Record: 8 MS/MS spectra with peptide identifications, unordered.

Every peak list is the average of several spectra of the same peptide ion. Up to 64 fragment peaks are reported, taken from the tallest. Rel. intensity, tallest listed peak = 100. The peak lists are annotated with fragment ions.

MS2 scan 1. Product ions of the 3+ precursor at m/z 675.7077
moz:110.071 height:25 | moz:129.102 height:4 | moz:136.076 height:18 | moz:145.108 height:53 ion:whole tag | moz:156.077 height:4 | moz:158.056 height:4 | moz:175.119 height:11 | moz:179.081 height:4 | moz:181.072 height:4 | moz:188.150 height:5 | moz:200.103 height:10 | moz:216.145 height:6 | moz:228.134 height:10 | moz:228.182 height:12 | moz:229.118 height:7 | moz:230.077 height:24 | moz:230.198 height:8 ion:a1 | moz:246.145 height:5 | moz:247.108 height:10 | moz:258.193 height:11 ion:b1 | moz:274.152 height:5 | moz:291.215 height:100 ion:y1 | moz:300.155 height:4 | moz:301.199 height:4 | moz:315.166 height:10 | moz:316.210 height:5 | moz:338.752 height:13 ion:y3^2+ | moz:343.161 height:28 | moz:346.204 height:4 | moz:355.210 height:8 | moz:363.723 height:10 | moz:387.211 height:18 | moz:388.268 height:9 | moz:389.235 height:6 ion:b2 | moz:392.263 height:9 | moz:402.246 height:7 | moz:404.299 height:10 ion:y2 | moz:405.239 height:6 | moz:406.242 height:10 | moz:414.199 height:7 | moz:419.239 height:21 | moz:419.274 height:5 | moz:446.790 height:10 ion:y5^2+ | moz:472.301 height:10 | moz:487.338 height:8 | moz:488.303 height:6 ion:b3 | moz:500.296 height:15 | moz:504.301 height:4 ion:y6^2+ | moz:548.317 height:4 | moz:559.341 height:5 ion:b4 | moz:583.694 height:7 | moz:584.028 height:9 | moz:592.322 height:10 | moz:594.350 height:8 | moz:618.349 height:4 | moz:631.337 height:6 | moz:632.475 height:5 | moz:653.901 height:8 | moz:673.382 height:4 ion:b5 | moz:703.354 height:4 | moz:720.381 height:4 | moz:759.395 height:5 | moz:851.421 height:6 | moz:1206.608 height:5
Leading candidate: [iTRAQ4plex]-IMVANTPM[Oxidation]DTDK[iTRAQ4plex]IK[iTRAQ4plex] [0.98]
Explained intensity: 34%

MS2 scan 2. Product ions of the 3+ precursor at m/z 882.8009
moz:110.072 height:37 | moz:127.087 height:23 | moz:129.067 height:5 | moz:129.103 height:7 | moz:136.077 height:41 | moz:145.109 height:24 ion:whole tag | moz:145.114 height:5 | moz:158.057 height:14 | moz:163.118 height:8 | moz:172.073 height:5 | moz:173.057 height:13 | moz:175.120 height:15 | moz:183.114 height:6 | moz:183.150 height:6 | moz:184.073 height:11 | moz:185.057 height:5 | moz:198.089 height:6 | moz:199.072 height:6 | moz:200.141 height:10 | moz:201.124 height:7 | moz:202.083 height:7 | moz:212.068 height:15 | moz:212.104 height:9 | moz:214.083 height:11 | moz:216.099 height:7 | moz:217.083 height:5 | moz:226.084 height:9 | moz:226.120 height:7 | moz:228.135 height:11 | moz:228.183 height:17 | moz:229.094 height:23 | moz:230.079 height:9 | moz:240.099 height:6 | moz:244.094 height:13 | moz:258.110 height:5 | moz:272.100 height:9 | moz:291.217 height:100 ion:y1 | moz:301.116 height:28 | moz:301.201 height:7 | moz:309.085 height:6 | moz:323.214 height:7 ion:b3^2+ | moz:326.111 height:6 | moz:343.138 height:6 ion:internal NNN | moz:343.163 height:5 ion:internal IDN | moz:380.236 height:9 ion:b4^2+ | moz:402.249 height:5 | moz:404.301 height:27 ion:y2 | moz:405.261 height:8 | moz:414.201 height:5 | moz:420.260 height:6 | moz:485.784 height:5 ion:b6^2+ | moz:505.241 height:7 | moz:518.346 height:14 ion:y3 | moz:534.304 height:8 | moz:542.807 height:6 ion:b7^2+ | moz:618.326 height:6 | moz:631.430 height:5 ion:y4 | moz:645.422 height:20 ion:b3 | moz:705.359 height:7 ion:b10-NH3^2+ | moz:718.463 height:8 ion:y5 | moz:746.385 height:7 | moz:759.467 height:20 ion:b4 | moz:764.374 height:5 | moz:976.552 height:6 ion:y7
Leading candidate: [iTRAQ4plex]-K[iTRAQ4plex]IDNPNNNNNMLEESLNLK[iTRAQ4plex] [0.99]
Explained intensity: 35%

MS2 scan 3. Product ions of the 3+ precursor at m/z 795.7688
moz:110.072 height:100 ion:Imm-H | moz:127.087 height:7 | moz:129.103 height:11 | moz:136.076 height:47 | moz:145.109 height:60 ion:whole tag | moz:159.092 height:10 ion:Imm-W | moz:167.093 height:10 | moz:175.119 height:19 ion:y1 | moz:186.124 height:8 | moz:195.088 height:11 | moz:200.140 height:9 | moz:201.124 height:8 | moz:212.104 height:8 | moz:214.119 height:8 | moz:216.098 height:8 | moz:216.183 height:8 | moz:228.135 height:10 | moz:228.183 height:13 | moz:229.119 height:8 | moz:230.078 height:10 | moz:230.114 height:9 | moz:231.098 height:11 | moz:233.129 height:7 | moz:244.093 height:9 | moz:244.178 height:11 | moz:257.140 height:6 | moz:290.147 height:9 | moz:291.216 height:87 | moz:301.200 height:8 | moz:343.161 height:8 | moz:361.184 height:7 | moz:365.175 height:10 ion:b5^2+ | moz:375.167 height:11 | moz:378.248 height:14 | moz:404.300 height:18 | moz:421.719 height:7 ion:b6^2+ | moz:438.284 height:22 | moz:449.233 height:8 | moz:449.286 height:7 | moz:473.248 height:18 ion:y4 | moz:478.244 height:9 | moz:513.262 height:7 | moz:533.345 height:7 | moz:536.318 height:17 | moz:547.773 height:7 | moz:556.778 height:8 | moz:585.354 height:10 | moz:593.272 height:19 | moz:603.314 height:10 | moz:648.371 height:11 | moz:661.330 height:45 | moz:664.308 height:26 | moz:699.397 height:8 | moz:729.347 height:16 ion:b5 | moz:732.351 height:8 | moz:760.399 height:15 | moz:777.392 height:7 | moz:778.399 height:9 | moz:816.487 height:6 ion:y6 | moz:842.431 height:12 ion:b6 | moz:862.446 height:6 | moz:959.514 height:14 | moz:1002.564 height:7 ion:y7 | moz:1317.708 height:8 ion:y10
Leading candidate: [iTRAQ4plex]-HGFENLLLSVEWAK[iTRAQ4plex]PSNR [0.90]
Explained intensity: 29%

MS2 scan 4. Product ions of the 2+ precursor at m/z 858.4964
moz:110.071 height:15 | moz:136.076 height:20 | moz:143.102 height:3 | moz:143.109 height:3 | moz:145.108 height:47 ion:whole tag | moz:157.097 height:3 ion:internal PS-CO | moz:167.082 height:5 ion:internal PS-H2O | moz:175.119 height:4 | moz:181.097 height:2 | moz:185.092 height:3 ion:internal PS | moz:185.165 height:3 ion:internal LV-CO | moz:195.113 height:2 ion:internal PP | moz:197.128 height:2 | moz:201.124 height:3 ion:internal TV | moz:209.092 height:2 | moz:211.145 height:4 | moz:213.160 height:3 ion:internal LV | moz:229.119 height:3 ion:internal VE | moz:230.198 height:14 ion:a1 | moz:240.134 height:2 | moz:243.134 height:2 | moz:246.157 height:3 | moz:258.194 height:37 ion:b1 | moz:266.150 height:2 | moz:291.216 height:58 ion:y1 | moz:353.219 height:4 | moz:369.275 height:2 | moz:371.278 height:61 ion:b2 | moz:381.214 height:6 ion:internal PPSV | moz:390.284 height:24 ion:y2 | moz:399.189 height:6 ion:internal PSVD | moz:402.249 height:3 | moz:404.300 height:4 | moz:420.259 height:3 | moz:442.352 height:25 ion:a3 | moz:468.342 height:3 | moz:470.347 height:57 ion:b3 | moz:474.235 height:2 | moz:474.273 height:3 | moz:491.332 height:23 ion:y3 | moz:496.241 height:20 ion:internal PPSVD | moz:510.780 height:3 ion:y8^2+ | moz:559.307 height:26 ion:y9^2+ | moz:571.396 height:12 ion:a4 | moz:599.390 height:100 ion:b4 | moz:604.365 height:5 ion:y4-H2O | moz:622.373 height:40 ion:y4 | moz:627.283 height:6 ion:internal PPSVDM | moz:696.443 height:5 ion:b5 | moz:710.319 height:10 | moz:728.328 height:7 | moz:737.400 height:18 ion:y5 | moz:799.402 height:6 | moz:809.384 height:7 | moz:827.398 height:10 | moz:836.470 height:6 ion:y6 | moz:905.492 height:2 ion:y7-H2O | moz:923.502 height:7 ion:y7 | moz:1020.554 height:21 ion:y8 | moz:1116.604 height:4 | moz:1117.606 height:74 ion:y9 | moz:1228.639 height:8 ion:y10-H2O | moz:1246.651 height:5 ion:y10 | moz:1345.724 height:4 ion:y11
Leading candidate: [iTRAQ4plex]-ILVEPPSVDMTVK[iTRAQ4plex] [0.99]
Explained intensity: 85%

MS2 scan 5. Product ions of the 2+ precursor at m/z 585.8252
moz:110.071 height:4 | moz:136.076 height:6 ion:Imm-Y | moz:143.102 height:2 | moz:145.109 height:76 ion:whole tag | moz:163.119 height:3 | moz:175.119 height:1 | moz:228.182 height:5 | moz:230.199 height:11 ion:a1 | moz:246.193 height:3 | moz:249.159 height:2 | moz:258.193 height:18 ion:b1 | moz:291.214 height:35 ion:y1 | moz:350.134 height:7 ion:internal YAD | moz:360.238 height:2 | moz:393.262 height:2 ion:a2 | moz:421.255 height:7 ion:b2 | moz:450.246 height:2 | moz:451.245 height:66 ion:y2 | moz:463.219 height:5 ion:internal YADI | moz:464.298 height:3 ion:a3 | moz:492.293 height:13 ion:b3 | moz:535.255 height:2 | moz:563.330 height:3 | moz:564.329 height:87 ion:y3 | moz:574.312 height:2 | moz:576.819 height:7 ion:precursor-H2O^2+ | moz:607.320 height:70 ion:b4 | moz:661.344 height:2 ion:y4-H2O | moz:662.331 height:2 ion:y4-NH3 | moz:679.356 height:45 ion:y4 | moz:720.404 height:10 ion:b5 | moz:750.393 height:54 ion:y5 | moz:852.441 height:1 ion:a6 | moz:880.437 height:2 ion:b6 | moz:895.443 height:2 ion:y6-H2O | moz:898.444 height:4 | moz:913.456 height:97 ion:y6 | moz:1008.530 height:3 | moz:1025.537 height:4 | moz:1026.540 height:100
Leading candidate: [iTRAQ4plex]-LYADIC[Carbamidomethyl]K[iTRAQ4plex] [0.99]
Explained intensity: 82%

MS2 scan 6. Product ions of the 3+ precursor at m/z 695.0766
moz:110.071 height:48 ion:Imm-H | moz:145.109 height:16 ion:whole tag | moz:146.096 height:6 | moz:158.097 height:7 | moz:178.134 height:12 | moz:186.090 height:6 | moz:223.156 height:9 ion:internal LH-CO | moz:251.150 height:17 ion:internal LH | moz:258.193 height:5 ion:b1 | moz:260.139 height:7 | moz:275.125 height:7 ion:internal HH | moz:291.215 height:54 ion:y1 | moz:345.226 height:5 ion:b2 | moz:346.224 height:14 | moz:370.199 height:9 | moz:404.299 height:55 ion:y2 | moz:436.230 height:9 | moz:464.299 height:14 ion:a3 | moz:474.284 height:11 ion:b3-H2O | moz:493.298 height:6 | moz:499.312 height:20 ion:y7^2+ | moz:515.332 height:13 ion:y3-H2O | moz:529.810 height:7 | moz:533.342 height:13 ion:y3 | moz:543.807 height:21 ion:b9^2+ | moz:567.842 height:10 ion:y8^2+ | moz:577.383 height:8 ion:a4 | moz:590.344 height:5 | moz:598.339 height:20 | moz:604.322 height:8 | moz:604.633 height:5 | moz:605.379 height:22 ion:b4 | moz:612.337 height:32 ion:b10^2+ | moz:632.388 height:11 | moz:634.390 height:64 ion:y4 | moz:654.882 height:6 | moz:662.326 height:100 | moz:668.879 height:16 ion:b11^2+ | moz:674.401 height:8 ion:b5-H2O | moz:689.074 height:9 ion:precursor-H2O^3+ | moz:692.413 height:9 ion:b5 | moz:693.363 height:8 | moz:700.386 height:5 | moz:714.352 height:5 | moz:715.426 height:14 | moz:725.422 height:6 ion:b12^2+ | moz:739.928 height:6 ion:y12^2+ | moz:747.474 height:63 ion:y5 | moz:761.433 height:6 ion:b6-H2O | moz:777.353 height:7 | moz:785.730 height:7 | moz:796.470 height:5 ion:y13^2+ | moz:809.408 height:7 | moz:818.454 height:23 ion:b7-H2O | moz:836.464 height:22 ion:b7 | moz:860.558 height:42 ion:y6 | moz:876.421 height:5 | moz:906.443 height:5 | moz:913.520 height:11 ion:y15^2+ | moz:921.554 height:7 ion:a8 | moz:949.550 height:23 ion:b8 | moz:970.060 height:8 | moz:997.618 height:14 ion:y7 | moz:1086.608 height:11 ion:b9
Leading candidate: [iTRAQ4plex]-LSFLSSGLHHLITELK[iTRAQ4plex] [0.99]
Explained intensity: 70%

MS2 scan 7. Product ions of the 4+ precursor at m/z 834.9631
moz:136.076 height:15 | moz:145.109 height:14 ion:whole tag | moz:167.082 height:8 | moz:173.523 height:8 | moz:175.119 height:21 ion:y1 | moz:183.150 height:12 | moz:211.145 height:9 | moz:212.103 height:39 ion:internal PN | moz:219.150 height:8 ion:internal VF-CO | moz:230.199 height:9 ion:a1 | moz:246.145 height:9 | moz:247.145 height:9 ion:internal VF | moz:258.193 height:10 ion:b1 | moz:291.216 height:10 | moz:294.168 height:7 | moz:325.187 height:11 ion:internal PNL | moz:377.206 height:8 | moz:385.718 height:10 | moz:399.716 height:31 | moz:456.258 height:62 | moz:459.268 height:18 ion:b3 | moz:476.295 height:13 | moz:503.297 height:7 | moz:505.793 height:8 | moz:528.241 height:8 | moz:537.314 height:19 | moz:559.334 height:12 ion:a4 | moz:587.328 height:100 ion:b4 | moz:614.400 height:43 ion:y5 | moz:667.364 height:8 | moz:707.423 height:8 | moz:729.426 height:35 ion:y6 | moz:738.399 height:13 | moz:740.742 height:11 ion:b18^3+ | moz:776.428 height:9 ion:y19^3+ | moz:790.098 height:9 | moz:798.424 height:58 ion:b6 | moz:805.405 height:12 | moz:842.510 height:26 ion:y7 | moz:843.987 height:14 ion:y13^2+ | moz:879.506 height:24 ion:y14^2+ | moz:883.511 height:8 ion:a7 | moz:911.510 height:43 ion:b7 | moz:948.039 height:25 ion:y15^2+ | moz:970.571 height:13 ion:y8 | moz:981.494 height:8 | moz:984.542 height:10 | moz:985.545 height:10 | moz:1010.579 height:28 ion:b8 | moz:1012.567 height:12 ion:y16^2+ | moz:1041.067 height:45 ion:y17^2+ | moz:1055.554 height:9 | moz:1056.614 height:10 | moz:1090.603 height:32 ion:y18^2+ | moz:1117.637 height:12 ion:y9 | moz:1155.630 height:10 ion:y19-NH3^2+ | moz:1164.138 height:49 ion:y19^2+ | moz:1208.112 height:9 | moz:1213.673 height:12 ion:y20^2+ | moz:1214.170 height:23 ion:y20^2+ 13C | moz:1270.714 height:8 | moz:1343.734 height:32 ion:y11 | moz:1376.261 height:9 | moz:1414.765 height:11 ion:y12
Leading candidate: [iTRAQ4plex]-LSNQPNLVFVGEHAK[iTRAQ4plex]APEFQIDLNIVR [0.99]
Explained intensity: 69%

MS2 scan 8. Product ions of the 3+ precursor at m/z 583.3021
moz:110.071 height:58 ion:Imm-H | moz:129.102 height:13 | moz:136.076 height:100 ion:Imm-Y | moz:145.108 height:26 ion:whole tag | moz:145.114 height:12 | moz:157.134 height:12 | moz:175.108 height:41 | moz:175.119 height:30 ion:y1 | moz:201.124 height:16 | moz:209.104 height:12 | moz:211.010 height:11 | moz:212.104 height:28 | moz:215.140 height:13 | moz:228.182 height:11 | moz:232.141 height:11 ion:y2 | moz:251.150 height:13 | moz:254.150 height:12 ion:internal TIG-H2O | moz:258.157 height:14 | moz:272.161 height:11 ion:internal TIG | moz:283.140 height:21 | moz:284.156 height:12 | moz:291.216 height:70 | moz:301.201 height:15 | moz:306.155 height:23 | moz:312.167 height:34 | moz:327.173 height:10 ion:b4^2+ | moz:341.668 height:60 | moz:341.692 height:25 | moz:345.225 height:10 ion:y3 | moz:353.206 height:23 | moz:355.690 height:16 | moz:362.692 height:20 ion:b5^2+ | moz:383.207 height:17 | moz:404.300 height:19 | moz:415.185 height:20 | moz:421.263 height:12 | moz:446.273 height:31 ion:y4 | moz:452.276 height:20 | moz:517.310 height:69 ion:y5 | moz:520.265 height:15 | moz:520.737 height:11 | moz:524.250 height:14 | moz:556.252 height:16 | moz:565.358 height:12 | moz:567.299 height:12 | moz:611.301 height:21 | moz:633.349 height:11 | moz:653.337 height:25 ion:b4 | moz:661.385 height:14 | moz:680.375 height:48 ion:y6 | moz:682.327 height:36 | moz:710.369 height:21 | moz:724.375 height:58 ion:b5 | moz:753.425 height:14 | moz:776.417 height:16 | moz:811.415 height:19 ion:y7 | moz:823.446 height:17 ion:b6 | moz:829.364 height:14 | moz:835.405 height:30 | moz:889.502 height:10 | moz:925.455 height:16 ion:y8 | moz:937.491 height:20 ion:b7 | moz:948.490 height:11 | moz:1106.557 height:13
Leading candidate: [iTRAQ4plex]-HIEEAVNMYATIGR [0.99]
Explained intensity: 40%

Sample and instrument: organism=Plasmodium falciparum. Precursors were fragmented using HCD.